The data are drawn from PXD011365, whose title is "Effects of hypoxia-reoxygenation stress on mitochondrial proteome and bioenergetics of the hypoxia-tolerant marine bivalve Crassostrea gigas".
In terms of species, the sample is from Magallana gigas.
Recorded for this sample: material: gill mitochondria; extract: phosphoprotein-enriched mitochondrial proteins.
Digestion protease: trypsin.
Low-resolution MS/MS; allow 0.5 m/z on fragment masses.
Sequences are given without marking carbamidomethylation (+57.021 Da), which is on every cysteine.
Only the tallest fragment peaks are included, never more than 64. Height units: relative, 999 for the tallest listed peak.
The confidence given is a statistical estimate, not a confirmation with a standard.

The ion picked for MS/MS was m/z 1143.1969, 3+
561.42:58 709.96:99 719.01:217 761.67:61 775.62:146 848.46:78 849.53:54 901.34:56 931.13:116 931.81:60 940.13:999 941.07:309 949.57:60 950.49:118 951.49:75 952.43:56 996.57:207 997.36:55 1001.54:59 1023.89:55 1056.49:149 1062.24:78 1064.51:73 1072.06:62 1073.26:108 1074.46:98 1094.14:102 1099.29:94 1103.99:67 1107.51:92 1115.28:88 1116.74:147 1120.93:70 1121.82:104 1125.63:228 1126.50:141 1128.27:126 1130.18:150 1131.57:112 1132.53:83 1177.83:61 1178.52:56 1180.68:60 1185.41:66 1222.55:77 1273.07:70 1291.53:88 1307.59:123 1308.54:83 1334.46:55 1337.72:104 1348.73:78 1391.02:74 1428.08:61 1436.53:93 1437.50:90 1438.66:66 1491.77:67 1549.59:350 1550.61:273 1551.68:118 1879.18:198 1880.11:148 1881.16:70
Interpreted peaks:
  940.13 y17++
  1549.59 b14
  1550.61 b14 isotope
  1125.63 y20-H2O++
  719.01 b13++
  996.57 y18++
  1056.49 b10-NH3
  775.62 b14++
  1307.59 b12
  931.13 y17-H2O++
  1073.26 b10
  1436.53 b13
  1437.50 b13 isotope
  1308.54 b12 isotope
  848.46 y8
  1222.55 y11
  761.67 y7
  949.57 y9
  561.42 y5
  901.34 b8
  849.53 y8 isotope
Candidate: RGEEGQEDTASFEIPEDNSNSWTSLSSLLTK
Confidence: very likely
Modifications: none | Precursor mass error: -0.3 ppm | Intensity explained: 47% | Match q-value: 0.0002 | Neutral mass: 3426.569 Da | Order not fixed by the main ion series: R1-D8, T9-A10, S11-F12, P15-N20, S21-W22, L25-S26, S27-K31